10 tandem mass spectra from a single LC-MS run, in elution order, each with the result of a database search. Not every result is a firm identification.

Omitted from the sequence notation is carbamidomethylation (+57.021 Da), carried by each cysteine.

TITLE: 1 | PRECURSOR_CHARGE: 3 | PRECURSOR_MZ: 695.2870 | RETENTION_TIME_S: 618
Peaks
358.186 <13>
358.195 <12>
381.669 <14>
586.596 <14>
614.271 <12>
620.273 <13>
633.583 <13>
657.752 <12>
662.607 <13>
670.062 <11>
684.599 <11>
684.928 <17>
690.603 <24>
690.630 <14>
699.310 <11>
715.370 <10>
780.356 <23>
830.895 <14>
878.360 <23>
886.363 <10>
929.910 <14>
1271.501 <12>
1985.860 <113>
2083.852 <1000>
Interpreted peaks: 715.370 y(6); 358.186 y(6)²⁺; 878.360 y(15)²⁺; 1271.501 b(13)-H3PO4; 2083.852 prec
Ranked matches:
  AGAEDDEEKGEGT[Phospho]PREEGK	60%

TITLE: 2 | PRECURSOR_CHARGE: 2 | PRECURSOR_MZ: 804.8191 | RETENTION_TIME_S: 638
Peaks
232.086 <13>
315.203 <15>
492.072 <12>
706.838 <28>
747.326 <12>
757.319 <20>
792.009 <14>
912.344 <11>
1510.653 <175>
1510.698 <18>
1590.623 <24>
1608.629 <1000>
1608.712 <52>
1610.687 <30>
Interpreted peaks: 315.203 y(3); 912.344 b(8); 1608.629 prec
Ranked matches:
  GRS[Phospho]TDSEVSQS[Phospho]PAK	20%
  GRSTDS[Phospho]EVSQS[Phospho]PAK	15%
  GRST[Phospho]DSEVSQS[Phospho]PAK	10%

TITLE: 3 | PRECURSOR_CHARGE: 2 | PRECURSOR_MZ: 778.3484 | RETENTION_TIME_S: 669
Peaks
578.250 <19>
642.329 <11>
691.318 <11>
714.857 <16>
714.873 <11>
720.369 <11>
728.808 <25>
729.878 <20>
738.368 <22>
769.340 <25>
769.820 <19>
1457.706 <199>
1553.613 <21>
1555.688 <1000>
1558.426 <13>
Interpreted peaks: 691.318 y(13)²⁺; 642.329 y(13)-H3PO4²⁺; 769.340 prec-H2O²⁺; 769.820 prec-NH3²⁺; 1555.688 prec
Ranked matches:
  SSVQGASSREGS[Phospho]PAR	40%
  SSVQGASS[Phospho]REGSPAR	10%
  SSVQGAS[Phospho]SREGSPAR	10%

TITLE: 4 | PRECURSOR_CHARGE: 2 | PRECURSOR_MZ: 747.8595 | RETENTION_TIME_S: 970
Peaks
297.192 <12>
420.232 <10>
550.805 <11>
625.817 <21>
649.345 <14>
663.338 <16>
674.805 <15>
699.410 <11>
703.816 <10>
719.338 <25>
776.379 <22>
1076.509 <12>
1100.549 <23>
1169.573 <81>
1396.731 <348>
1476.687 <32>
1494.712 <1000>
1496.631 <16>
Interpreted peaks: 420.232 y(3); 719.338 y(6); 1100.549 y(9); 776.379 b(6); 674.805 b(11)²⁺; 1169.573 y(10)-H3PO4; 649.345 y(11)-H3PO4²⁺; 297.192 b(3)-H3PO4; 625.817 b(11)-H3PO4²⁺; 1494.712 prec
Ranked matches:
  VKS[Phospho]PQRPSDWSK	90%
Error: +1.1 ppm
Explained intensity: 73%
Backbone bonds with an ion: 4 of 11
Source protein: Telomere-associated protein RIF1 (RIF1, Q5UIP0)
Protein's organism: Homo sapiens

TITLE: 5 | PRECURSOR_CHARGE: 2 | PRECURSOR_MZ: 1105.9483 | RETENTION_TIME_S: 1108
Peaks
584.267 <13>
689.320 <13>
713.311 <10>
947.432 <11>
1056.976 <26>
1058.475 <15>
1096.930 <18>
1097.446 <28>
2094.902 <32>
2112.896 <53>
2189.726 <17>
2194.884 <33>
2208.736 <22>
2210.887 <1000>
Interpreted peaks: 689.320 y(6); 584.267 b(6); 713.311 b(7); 1056.976 prec-H3PO4²⁺; 1096.930 prec-H2O²⁺; 1097.446 prec-NH3²⁺; 2210.887 prec
Ranked matches:
  ENSGPVENGVS[Phospho]DQEGEEQAR	60%

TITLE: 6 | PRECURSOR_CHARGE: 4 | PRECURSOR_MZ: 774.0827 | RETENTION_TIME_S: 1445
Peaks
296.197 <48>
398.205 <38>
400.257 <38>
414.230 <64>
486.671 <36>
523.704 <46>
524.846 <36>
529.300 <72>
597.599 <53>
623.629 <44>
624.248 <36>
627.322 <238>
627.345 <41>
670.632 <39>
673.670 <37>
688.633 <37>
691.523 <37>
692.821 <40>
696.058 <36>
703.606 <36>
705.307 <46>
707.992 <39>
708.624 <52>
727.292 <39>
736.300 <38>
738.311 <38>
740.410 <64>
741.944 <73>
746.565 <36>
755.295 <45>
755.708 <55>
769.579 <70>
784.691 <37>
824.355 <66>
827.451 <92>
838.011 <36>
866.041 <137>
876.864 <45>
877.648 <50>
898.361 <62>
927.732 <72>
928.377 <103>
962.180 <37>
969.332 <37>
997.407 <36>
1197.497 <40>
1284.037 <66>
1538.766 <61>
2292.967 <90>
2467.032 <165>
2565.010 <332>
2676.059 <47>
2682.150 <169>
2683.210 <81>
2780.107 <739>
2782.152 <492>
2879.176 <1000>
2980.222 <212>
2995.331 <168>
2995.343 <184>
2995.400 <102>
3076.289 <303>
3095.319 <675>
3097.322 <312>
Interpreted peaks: 627.322 y(5); 740.410 y(6); 827.451 y(7); 414.230 y(7)²⁺; 1197.497 y(20)²⁺; 2565.010 y(22); 898.361 y(23)³⁺; 2780.107 y(24); 2879.176 y(25); 2980.222 y(26); 529.300 b(5); 2467.032 b(22); 2782.152 b(25); 755.295 y(13)-H3PO4²⁺; 876.864 y(15)-H3PO4²⁺; 2676.059 y(23)-NH3; 2682.150 y(24)-H3PO4; 296.197 b(3)-H2O; 769.579 prec-H2O⁴⁺
Ranked matches:
  LTVSQGNTSVQQDKS[Phospho]DES[Phospho]DSSLSEVHR	30%
  LTVSQGNTSVQQDKSDES[Phospho]DS[Phospho]SLSEVHR	30%
  LTVSQGNTSVQQDKS[Phospho]DESDS[Phospho]SLSEVHR	25%
Source protein: Kinesin-like protein KIF21A (KIF21A, Q7Z4S6)
Protein's organism: Homo sapiens

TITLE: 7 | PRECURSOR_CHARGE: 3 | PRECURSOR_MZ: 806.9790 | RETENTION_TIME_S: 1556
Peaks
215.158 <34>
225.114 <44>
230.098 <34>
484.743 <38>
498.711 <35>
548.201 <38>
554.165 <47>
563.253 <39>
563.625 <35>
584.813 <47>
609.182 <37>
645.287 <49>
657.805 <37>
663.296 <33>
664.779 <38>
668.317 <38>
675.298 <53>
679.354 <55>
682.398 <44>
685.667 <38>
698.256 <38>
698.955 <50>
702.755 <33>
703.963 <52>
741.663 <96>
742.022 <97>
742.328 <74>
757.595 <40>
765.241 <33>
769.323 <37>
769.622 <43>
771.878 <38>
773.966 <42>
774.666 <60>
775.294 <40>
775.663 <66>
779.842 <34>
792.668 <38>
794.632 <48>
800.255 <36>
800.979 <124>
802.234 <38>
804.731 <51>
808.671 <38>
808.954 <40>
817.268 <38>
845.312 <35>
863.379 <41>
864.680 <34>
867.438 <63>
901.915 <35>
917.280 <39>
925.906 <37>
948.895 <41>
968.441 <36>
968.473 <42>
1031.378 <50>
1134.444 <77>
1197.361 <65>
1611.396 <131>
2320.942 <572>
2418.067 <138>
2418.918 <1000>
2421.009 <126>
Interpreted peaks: 863.379 y(7); 1197.361 y(9); 698.256 y(11)²⁺; 645.287 b(6)-NH3; 800.979 prec-H2O³⁺; 2418.918 prec
Ranked matches:
  LPQDHADSCVVS[Phospho]S[Phospho]DDEELSR	45%
  LPQDHADSCVVS[Phospho]SDDEELS[Phospho]R	5%
  LPQDHADSCVVSS[Phospho]DDEELS[Phospho]R	5%

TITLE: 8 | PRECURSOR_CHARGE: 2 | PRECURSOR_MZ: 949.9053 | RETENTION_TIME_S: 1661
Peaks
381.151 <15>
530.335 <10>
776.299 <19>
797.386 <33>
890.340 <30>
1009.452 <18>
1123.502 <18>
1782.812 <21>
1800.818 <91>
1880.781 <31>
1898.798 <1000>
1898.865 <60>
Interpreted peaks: 797.386 y(7); 1009.452 y(9); 1123.502 y(10); 776.299 b(7); 890.340 b(8); 381.151 b(4)-H3PO4; 1898.798 prec
Ranked matches:
  SHSS[Phospho]PSLNPDTS[Phospho]PITAK	40%
  S[Phospho]HSSPSLNPDTS[Phospho]PITAK	10%
  SHS[Phospho]SPSLNPDTS[Phospho]PITAK	10%
  SHSS[Phospho]PSLNPDTSPIT[Phospho]AK	10%

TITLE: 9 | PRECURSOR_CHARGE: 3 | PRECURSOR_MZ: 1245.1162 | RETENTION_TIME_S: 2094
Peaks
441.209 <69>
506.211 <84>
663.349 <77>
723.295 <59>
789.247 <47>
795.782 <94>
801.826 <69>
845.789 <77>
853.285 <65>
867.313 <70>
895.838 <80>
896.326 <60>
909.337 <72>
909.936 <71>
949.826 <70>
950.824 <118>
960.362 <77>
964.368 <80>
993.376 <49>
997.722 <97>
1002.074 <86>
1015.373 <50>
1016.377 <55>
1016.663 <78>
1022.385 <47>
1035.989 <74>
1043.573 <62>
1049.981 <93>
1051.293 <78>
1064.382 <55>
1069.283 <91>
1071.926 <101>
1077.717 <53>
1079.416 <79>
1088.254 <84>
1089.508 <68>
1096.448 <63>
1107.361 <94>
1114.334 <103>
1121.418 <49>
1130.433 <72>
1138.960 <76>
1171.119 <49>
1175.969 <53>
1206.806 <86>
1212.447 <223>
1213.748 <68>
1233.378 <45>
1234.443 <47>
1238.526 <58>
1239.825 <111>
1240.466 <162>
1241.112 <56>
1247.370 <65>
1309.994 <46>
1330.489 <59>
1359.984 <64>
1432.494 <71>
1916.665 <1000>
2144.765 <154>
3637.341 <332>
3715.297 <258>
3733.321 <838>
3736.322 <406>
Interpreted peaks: 506.211 y(4); 1233.378 y(10); 845.789 y(15)²⁺; 1916.665 y(17); 1015.373 y(18)²⁺; 2144.765 y(19); 1330.489 y(24)²⁺; 1432.494 y(26)²⁺; 949.826 y(17)-H2O²⁺; 1064.382 y(19)-NH3²⁺; 1309.994 y(25)-H3PO4²⁺; 853.285 b(7)-NH3; 1212.447 prec-H3PO4³⁺; 3733.321 prec
Ranked matches:
  FSEMM[Oxidation]NNM[Oxidation]GGDEDVDLPEVDGADDDS[Phospho]QDSDDEK	40%
  FSEM[Oxidation]MNNM[Oxidation]GGDEDVDLPEVDGADDDS[Phospho]QDSDDEK	30%
  FSEM[Oxidation]MNNM[Oxidation]GGDEDVDLPEVDGADDDSQDS[Phospho]DDEK	15%
Source protein: Prostaglandin E synthase 3 (PTGES3, Q15185)
Protein's organism: Homo sapiens

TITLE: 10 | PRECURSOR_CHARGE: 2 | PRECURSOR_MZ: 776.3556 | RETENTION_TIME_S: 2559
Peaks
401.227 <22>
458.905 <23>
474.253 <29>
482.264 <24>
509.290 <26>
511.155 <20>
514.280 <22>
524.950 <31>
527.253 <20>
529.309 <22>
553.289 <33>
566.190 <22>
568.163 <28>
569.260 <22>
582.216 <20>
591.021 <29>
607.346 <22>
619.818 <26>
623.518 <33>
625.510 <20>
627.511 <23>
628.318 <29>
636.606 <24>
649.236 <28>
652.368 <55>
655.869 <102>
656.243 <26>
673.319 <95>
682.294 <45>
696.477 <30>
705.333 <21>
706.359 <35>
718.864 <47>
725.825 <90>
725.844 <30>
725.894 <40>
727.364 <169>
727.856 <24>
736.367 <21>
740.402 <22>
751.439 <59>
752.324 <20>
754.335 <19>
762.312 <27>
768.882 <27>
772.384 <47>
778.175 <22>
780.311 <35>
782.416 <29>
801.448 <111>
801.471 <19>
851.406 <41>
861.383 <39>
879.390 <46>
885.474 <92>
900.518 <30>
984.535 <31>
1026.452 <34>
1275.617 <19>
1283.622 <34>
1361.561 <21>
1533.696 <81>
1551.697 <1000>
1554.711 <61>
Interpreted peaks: 673.319 y(5); 772.384 y(6); 885.474 y(7); 984.535 y(8); 725.825 y(12)²⁺; 568.163 b(5); 780.311 b(7); 879.390 b(8); 1026.452 b(9); 628.318 y(11)-H3PO4²⁺; 569.260 b(6)-H3PO4; 762.312 b(7)-H2O; 752.324 a(7); 727.364 prec-H3PO4²⁺; 1551.697 prec
Ranked matches:
  TPSS[Phospho]DVLVFDYTK	60%
  TPS[Phospho]SDVLVFDYTK	35%

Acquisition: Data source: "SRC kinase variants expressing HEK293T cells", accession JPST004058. Biological source: Homo sapiens. Experimental condition: strain: HEK293T; material: cell lysate; extract: TiO2 phosphopeptide enrichment; genotype: GFP only (control). The proteins had been digested by trypsin.